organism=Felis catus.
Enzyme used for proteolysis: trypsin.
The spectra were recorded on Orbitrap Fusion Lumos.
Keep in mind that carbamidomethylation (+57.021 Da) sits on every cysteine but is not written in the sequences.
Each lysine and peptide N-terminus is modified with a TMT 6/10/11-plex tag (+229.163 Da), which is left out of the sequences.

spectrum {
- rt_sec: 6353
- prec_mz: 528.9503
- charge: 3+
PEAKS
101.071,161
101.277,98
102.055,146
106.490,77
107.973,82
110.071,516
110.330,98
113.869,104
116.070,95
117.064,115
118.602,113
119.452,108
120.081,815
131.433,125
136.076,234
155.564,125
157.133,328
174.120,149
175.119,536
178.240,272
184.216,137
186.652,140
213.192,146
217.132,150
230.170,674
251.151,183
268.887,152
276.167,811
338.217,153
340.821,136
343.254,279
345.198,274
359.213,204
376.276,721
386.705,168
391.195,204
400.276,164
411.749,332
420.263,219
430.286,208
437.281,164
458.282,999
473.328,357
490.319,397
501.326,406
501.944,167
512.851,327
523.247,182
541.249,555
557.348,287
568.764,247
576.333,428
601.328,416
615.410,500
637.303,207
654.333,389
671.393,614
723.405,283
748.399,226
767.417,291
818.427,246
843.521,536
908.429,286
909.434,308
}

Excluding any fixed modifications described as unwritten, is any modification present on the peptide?
The answer is yes: oxidation on M5.

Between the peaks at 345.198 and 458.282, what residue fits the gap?
A gap of 113.084 fits leucine or isoleucine (L/I), residue mass 113.084.

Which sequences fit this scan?
1. DIVNM(+15.99)LLNHDR - secure

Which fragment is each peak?
458.282: b2; 230.170: cleaved tag; 671.393: b4; 541.249: y4; 175.119: y1; 110.071: imm(H); 654.333: y5; 767.417: y6; 557.348: b3; 345.198: b1; 818.427: b5; 430.286: a2; 637.303: y5-NH3

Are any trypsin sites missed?
Missed sites: 0.

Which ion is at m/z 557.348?
m/z 557.348 is identified as b3, representing the first 3 residues (DIV), charge 1+.

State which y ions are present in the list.
y1, y4, y5 and y6.

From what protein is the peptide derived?
Alpha-1,4 glucan phosphorylase (PYGL, A0ABI7VWS2), residues 791 to 801.